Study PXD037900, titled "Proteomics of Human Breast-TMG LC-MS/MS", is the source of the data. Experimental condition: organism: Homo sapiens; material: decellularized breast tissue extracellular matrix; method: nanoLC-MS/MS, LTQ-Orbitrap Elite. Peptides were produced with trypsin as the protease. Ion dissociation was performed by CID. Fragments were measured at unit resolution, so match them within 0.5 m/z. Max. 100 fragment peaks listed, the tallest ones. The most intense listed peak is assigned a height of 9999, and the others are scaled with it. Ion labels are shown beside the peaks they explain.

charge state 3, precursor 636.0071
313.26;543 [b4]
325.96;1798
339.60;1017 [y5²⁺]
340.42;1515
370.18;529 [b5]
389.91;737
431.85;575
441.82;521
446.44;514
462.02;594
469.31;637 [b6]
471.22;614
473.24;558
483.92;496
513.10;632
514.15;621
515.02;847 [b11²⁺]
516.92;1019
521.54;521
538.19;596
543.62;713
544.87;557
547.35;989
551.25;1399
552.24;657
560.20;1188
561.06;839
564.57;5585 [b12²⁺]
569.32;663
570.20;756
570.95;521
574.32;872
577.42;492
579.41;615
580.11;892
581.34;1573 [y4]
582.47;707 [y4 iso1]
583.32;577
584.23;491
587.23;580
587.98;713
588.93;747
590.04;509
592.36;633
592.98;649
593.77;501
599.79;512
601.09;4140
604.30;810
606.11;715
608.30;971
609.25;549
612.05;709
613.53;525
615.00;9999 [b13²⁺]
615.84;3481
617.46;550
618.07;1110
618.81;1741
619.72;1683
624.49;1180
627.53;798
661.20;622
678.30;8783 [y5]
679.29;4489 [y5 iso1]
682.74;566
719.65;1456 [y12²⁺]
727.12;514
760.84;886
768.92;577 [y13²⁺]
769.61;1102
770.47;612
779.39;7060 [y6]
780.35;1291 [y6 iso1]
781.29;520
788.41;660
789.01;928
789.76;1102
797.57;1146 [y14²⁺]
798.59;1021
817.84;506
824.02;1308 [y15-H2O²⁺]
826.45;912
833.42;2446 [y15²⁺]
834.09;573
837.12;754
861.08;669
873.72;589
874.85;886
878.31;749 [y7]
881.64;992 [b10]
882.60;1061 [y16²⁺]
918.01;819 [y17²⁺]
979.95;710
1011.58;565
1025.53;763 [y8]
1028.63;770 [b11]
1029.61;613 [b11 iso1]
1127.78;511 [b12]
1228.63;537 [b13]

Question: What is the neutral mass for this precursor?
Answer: 1904.999 Da; that is (m/z − 1.00728) times 3.

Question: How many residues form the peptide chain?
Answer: Residues: 18.

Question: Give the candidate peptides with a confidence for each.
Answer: AAVAGVDALLFVTPEYNR, confident

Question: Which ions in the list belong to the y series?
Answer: y4, y5, y6, y7, y8, y12, y13, y14, y15, y16 and y17.

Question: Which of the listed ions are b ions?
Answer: b4, b5, b6, b10, b11, b12 and b13.